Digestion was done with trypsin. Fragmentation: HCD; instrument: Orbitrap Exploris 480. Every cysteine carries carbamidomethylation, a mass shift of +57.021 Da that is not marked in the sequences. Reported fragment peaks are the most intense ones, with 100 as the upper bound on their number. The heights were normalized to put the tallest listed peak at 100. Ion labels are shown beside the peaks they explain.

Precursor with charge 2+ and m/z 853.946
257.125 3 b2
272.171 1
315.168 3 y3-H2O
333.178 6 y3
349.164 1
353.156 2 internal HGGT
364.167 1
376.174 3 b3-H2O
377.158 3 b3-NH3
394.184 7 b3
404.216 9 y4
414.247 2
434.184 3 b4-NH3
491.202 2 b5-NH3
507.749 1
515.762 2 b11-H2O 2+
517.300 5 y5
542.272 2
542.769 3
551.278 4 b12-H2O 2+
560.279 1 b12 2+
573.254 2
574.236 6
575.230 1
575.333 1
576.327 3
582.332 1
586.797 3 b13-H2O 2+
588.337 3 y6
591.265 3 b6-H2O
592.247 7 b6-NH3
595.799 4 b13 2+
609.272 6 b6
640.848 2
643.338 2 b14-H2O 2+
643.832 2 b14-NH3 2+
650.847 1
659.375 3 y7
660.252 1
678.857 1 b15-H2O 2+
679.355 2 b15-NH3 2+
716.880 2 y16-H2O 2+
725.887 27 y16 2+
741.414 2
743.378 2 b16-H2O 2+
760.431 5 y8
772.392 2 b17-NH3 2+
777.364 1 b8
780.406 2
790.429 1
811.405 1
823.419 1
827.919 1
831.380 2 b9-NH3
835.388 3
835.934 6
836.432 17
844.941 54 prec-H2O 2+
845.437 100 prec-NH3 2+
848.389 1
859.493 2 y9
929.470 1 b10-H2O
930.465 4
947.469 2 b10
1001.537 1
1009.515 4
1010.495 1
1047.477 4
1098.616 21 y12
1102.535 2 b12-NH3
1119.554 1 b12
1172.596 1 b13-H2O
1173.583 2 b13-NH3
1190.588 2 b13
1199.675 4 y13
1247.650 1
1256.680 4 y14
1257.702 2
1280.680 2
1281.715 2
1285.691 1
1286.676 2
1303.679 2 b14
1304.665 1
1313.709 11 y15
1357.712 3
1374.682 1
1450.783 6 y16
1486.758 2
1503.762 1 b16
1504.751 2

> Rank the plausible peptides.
{"QQHGGTPAAVTAALAEGK": "99%"}

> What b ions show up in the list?
b2, b3, b6, b8, b10, b12, b13, b14 and b16.

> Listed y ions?
y3, y4, y5, y6, y7, y8, y9, y12, y13, y14, y15 and y16.

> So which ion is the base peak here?
At m/z 845.437 the ion is prec-NH3 2+, which denotes the whole peptide after loss of ammonia.